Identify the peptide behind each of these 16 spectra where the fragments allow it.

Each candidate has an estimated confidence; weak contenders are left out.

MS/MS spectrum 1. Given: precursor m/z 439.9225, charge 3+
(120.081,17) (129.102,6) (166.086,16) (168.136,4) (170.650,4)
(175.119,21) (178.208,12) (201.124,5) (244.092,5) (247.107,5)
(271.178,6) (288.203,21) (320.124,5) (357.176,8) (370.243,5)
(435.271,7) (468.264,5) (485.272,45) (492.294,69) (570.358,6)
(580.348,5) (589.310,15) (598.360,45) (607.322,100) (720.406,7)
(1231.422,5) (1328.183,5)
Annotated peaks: y5+ = 607.322, y4+ = 492.294, b5+ = 598.360, b4+ = 485.272, y1+ = 175.119, y2+ = 288.203, imm. F = 120.081, y5-H2O+ = 589.310, int LQD = 357.176, y3+ = 435.271, y6+ = 720.406, a5+ = 570.358, y2-NH3+ = 271.178, b3+ = 370.243, int DGF = 320.124, b5-H2O+ = 580.348, int QD = 244.092
Peptide matches:
#1 KLQDLLDGFIR	very strong
PTMs: none | Elemental formula: C60H100N16O17 | Calculated monoisotopic mass: 1316.7452 Da | Precursor neutral mass: 1316.746 Da

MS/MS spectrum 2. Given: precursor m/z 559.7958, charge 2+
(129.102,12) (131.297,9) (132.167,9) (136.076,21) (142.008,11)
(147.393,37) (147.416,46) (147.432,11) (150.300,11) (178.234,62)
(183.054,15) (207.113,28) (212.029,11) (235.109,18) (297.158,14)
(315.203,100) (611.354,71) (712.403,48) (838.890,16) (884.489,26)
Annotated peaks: y3+ = 315.203, y6+ = 611.354, y7+ = 712.403, a2+ = 207.113, y9+ = 884.489, imm. Y = 136.076, b2+ = 235.109, int PAQ = 297.158, y1-H2O+ = 129.102
Peptide matches:
#1 AYTATPAQPAK	strong
PTMs: none | Elemental formula: C50H79N13O16 | Calculated monoisotopic mass: 1117.5768 Da | Precursor neutral mass: 1117.577 Da

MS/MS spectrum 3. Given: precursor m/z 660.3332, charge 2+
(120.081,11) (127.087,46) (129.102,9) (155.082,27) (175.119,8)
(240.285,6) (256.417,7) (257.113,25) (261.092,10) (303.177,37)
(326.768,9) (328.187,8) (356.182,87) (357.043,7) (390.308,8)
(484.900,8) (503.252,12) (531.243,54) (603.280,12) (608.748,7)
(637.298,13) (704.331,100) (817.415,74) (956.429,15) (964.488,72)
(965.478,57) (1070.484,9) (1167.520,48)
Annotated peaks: y6+ = 704.331, b3+ = 356.182, y7+ = 817.415, y8+ = 964.488, y2+ = 303.177, b2+ = 257.113, y5+ = 603.280, b4+ = 503.252, imm. F = 120.081, a3+ = 328.187, y1+ = 175.119
Peptide matches:
#1 (+27.99)-DLVFITNADQR	strong
PTMs: formylation on the N-terminus | Elemental formula: C57H90N16O20 | Calculated monoisotopic mass: 1318.6517 Da | Precursor neutral mass: 1318.652 Da

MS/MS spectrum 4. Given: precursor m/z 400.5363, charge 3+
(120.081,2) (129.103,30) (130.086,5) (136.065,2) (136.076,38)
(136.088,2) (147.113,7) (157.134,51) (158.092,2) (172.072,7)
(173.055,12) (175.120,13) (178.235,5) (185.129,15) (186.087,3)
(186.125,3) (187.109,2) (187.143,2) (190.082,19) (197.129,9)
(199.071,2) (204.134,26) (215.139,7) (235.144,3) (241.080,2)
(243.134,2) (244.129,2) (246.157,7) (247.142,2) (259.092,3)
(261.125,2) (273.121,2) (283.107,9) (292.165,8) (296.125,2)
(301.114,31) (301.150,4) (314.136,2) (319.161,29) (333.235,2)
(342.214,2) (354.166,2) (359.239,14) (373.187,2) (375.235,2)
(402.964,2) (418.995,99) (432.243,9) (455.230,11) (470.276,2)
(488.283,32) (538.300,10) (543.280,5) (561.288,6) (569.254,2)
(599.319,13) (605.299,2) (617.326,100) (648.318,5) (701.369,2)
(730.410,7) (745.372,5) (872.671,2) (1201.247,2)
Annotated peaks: imm. Y = 136.076, y1-H2O+ = 129.103, y3+ = 319.161, y2+ = 204.134, b3+ = 455.230, y4+ = 432.243, b2+ = 292.165, y1+ = 147.113, y5+ = 561.288, y1-NH3+ = 130.086, y5-H2O+ = 543.280, y6+ = 648.318, y7+ = 745.372, y3-H2O+ = 301.150, y2-H2O+ = 186.125, int PSE = 314.136, int PSE-H2O = 296.125, y2-NH3+ = 187.109, y7++ = 373.187
Peptide matches:
#1 YKYPSEIN(+0.98)GK	very strong
PTMs: deamidation on N8 | Elemental formula: C55H82N12O18 | Calculated monoisotopic mass: 1198.5870 Da | Precursor neutral mass: 1198.587 Da

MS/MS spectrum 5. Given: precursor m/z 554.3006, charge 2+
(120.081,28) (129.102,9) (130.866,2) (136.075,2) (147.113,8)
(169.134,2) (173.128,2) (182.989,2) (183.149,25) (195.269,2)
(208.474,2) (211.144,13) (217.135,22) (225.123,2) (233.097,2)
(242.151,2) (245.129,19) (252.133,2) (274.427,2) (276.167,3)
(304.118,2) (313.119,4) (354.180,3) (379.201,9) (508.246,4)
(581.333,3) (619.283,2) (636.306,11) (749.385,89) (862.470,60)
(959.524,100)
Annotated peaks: y8+ = 959.524, y6+ = 749.385, y7+ = 862.470, imm. F = 120.081, int PI-CO = 183.149, a2+ = 217.135, b2+ = 245.129, int PI = 211.144, y5+ = 636.306, y3+ = 379.201, y1-H2O+ = 129.102, y1+ = 147.113, y4+ = 508.246, int PILQE = 581.333, int LQ = 242.151, y5-NH3+ = 619.283, int TM = 233.097
Peptide matches:
#1 FPILQETMK isolated at M+1	very strong
PTMs: none | Elemental formula: C51H83N11O14S | Calculated monoisotopic mass: 1105.5842 Da | Precursor neutral mass: 1106.587 Da (M+1 peak)

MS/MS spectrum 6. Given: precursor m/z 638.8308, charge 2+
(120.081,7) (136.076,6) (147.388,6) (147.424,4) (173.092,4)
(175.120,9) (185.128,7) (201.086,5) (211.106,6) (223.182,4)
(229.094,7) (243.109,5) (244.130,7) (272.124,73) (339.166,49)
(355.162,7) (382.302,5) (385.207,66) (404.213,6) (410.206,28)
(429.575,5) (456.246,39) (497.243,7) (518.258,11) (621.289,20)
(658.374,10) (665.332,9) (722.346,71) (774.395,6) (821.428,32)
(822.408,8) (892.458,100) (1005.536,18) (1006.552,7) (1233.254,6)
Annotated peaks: y8+ = 892.458, b2+ = 272.124, y6+ = 722.346, b3+ = 385.207, b4+ = 456.246, y7+ = 821.428, y9+ = 1005.536, y4+ = 518.258, y5+ = 665.332, int IA = 185.128, imm. F = 120.081, a2+ = 244.130, y3+ = 404.213, int NQ = 243.109
Peptide matches:
#1 (+43.01)-DIIAVGFNQEK	strong
PTMs: carbamylation on the N-terminus | Elemental formula: C56H89N15O19 | Calculated monoisotopic mass: 1275.6459 Da | Precursor neutral mass: 1275.647 Da

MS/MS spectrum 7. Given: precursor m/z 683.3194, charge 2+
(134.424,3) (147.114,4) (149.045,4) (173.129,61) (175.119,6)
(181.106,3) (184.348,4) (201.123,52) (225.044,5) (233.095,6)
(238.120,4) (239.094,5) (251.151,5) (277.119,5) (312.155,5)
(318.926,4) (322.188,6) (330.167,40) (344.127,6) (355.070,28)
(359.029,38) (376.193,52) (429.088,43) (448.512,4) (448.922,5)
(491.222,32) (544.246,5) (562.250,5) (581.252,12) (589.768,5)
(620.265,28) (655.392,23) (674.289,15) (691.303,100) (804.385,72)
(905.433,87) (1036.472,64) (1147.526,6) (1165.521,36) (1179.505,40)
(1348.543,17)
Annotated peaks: y6+ = 691.303, y8+ = 905.433, y7+ = 804.385, y9+ = 1036.472, a2+ = 173.129, y3+ = 376.193, b2+ = 201.123, b3+ = 330.167, y10+ = 1165.521, y4+ = 491.222, y5+ = 620.265, int MT = 233.095, y1+ = 175.119, b3-H2O+ = 312.155, b5-H2O+ = 544.246, b5+ = 562.250
Peptide matches:
#1 SLEMTIAEN(+0.98)NSR	very strong
PTMs: deamidation on N9 | Elemental formula: C54H92N16O23S | Calculated monoisotopic mass: 1364.6242 Da | Precursor neutral mass: 1364.624 Da

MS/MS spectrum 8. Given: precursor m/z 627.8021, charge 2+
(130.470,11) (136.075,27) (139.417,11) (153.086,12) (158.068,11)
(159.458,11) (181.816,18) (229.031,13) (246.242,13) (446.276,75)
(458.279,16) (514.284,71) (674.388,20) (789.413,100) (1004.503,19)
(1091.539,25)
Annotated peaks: y7+ = 789.413, y4+ = 446.276, imm. Y = 136.075, y10+ = 1091.539, y6+ = 674.388, y9+ = 1004.503
Peptide matches:
#1 YSSQN(+0.98)DITAVR	very strong
PTMs: deamidation on N5 | Elemental formula: C52H83N15O21 | Calculated monoisotopic mass: 1253.5888 Da | Precursor neutral mass: 1253.590 Da

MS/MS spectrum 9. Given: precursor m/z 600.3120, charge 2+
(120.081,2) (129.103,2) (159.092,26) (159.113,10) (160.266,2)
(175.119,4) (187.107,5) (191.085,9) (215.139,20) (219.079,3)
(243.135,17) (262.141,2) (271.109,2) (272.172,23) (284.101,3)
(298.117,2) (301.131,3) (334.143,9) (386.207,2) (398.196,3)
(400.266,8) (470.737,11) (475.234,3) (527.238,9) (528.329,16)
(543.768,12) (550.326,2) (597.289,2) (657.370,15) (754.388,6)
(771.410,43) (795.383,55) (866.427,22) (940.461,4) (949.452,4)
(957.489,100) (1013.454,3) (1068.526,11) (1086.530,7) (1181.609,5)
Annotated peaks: y7+ = 957.489, y6+ = 771.410, imm. W = 159.092, y2+ = 272.172, a2+ = 215.139, b2+ = 243.135, y4+ = 528.329, y5+ = 657.370, y8++ = 543.768, y7-NH3++ = 470.737, y8-H2O+ = 1068.526, y3+ = 400.266, y8+ = 1086.530, y6-NH3+ = 754.388, y7-NH3+ = 940.461, y1+ = 175.119, int WN = 301.131, y6++ = 386.207
Peptide matches:
#1 LEWNEQKPR	very strong
PTMs: none | Elemental formula: C53H82N16O16 | Calculated monoisotopic mass: 1198.6095 Da | Precursor neutral mass: 1198.609 Da

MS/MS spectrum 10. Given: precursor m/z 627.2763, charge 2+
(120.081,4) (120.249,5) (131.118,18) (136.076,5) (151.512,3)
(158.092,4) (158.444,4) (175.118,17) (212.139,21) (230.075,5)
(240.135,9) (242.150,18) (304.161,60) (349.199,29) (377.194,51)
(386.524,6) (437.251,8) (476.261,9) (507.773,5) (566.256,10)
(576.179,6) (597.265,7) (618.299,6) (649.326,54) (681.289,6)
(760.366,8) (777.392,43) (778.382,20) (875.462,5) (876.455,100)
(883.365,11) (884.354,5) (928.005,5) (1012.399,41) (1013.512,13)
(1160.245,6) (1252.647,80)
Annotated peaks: y2+ = 304.161, y8+ = 1012.399, b2+ = 242.150, y1+ = 175.118, y7+ = 883.365, y4+ = 566.256, y5+ = 681.289, y1-NH3+ = 158.092, imm. F = 120.081
Peptide matches:
#1 LQEAMDFN(+0.98)ER	very strong
PTMs: deamidation on N8 | Elemental formula: C52H80N14O20S | Calculated monoisotopic mass: 1252.5394 Da | Precursor neutral mass: 1252.538 Da

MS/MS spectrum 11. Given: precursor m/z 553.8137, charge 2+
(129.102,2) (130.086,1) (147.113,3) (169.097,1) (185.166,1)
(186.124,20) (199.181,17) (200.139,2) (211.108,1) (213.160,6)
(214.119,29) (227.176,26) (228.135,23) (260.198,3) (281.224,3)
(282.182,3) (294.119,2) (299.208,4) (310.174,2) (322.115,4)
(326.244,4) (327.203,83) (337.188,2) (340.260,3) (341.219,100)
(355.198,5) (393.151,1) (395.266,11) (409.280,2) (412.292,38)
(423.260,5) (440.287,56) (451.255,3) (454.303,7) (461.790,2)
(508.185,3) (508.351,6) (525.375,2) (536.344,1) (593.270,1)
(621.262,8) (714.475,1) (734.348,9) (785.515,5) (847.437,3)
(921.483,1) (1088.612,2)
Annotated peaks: b7+ = 734.348, b6+ = 621.262, y7+ = 785.515, b3+ = 322.115, y2+ = 260.198, y1+ = 147.113, b5+ = 508.185, b8+ = 847.437, a3+ = 294.119, y1-H2O+ = 129.102, y8++ = 461.790, y6+ = 714.475, b4+ = 393.151, y1-NH3+ = 130.086, a6+ = 593.270
Peptide matches:
#1 SN(-17.03)HADLLILK	weak
Precursor neutral mass: 1105.613 Da

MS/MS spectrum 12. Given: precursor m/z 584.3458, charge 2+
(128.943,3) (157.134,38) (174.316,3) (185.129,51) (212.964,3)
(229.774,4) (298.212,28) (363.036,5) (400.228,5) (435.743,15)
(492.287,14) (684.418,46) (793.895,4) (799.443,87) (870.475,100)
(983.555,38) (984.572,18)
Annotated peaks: y8+ = 870.475, y7+ = 799.443, b2+ = 185.129, y6+ = 684.418, a2+ = 157.134, y9+ = 983.555, b3+ = 298.212, y8++ = 435.743, y9++ = 492.287, y7++ = 400.228
Peptide matches:
#1 AIIAN(+0.98)GINRPK	strong
PTMs: deamidation on N5 | Elemental formula: C51H90N16O15 | Calculated monoisotopic mass: 1166.6772 Da | Precursor neutral mass: 1166.677 Da

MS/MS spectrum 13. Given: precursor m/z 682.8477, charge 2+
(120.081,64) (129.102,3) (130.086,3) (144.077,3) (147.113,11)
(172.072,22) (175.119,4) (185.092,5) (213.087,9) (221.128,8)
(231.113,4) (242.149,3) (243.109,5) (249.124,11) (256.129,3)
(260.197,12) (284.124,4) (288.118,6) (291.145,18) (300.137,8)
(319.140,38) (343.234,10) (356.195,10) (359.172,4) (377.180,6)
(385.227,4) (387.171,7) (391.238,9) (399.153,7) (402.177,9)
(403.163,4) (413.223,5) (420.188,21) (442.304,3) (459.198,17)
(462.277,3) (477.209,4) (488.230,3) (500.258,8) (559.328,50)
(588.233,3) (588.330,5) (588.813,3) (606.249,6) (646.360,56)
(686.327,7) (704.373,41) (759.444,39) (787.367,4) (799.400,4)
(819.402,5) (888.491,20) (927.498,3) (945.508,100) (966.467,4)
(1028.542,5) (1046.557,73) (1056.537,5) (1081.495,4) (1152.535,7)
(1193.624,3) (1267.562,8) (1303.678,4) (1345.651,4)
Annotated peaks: y9+ = 945.508, y10+ = 1046.557, imm. F = 120.081, y6+ = 646.360, y5+ = 559.328, y7+ = 759.444, b3+ = 319.140, b2+ = 172.072, b4+ = 420.188, y8+ = 888.491, a3+ = 291.145, b5-H2O+ = 459.198, y2+ = 260.197, y1+ = 147.113, int FT = 249.124, b4-H2O+ = 402.177, y3+ = 391.238, int FT-CO = 221.128, int PAM = 300.137, int SPAM = 387.171, int TGE = 288.118, int AFTG = 377.180, b6+ = 606.249, int PAMI = 413.223, int SP = 185.092, y10-H2O+ = 1028.542, b5+ = 477.209, int FT-H2O = 231.113, y1-NH3+ = 130.086, y1-H2O+ = 129.102, y11+ = 1193.624, y9-H2O+ = 927.498, y4+ = 462.277, int SPA = 256.129, a2+ = 144.077
Peptide matches:
#1 (+43.01)-GAFTGEISPAMIK	strong
PTMs: carbamylation on the N-terminus | Elemental formula: C60H97N15O19S | Calculated monoisotopic mass: 1363.6806 Da | Precursor neutral mass: 1363.681 Da

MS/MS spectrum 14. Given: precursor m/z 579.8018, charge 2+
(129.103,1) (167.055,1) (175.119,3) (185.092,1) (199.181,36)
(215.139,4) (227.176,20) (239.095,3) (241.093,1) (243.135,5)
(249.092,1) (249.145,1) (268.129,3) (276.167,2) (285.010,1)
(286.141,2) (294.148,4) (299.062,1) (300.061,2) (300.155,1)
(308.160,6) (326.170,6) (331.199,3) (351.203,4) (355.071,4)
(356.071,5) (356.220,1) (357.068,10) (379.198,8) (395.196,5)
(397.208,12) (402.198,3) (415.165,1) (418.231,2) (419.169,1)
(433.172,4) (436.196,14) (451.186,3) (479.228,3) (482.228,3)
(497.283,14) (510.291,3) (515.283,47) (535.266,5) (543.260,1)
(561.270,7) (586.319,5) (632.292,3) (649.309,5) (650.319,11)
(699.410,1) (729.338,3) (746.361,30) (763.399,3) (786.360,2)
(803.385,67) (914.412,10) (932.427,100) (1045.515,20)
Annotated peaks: y8+ = 932.427, y7+ = 803.385, a2+ = 199.181, y6+ = 746.361, b2+ = 227.176, y9+ = 1045.515, y3+ = 436.196, int LEGP = 397.208, y8-H2O+ = 914.412, y4+ = 535.266, y5+ = 649.309, int LE = 243.135, int LE-CO = 215.139, y6-NH3+ = 729.338, y7++ = 402.198, y1+ = 175.119, b5+ = 510.291, y7-NH3+ = 786.360, y2+ = 276.167, b3+ = 356.220, int LEG = 300.155, y3-NH3+ = 419.169
Peptide matches:
#1 ILEGPNVC(+57.02)TR	strong
#2 LLEGPNVC(+57.02)TR	very weak
PTMs: carbamidomethylation on C8 | Elemental formula: C48H83N15O16S | Calculated monoisotopic mass: 1157.5863 Da | Precursor neutral mass: 1157.589 Da

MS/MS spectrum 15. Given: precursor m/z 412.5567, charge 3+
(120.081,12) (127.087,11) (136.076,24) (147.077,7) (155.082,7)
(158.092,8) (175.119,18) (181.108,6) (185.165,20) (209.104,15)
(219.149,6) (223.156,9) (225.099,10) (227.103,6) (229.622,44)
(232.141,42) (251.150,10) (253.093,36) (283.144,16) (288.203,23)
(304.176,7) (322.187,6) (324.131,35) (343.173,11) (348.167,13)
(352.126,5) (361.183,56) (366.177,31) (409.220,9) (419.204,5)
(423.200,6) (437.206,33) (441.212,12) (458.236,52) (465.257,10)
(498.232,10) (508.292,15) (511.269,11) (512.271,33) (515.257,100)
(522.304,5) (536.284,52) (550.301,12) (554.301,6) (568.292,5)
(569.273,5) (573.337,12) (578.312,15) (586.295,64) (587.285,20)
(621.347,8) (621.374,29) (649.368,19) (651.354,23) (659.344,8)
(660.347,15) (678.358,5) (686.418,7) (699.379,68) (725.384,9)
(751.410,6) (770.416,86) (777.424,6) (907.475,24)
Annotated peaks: y5+ = 515.257, y8+ = 770.416, y7+ = 699.379, y6+ = 586.295, y3+ = 361.183, y4+ = 458.236, b5+ = 536.284, y4++ = 229.622, y2+ = 232.141, int DH = 253.093, int DHA = 324.131, int LDH = 366.177, a6+ = 621.374, y9+ = 907.475, a2+ = 185.165, b6+ = 649.368, y1+ = 175.119, a5+ = 508.292, int HA = 209.104, y4-NH3+ = 441.212, y3-H2O+ = 343.173, int GP-CO = 127.087, y5-NH3+ = 498.232, int DH-CO = 225.099, y1-NH3+ = 158.092, int GP = 155.082, int HA-CO = 181.108, b8+ = 777.424, int PE = 227.103, int HAL = 322.187, y11++ = 568.292, y6-NH3+ = 569.273
Peptide matches:
#1 VLDHALAGPEGR isolated at M+1	very strong
PTMs: none | Elemental formula: C53H87N17O17 | Calculated monoisotopic mass: 1233.6466 Da | Precursor neutral mass: 1234.648 Da (M+1 peak)

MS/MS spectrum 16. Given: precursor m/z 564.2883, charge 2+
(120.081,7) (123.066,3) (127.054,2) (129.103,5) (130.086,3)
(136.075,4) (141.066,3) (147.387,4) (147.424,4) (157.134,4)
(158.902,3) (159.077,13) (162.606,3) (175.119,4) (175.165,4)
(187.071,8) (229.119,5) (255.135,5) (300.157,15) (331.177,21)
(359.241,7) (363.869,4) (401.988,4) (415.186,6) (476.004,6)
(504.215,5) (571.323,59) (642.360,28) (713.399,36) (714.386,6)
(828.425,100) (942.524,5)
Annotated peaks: y8+ = 828.425, y5+ = 571.323, y7+ = 713.399, y6+ = 642.360, b3+ = 300.157, a2+ = 159.077, b2+ = 187.071, y3+ = 359.241, b4+ = 415.186, int ID = 229.119, y1+ = 175.119
Peptide matches:
#1 N(+0.98)AIDAAPDALR	very strong
PTMs: deamidation on N1 | Elemental formula: C47H78N14O18 | Calculated monoisotopic mass: 1126.5619 Da | Precursor neutral mass: 1126.562 Da

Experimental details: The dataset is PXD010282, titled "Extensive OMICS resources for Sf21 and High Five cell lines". Species in the dataset: Spodoptera frugiperda and Trichoplusia ni. Cleaved with trypsin. Processing: isotope clusters collapsed and converted to charge 1; other peaks left as measured.